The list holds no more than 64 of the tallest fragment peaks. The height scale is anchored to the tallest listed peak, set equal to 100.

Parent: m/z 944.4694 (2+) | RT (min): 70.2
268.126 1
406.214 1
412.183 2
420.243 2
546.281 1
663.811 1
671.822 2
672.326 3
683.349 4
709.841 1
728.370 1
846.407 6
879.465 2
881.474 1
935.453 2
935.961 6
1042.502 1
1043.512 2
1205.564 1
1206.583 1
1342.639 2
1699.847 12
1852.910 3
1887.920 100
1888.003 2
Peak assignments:
* 268.126 = b3-H2O
* 420.243 = y4
* 671.822 = y11^2
* 683.349 = b6
* 728.370 = y12^2
* 846.407 = b7
* 879.465 = y8
* 935.453 = precursor-H2O^2
* 935.961 = precursor-NH3^2
* 1205.564 = y10
* 1342.639 = y11
* 1699.847 = y14
* 1887.920 = precursor
Peptide: STPFLHYYMSQISSVK [probable]
PTMs: none
Protein match: Retinoic acid receptor responder (Tazarotene induced) 1 (RARRES1, Q0P5D6)
Position in protein: 202-217
Species: Bos taurus
Residues the ladder does not order: S1-T2, P3-F4, M9-I12, S13-K16

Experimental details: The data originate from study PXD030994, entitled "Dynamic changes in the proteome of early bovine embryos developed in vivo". The sample was sourced from Bos taurus. The sample: strain: Holstein (donor dams); material: pooled embryos; setting: developed in vivo; time: 8-12 cell stage. The sample was digested using trypsin. Instrument = timsTOF Pro.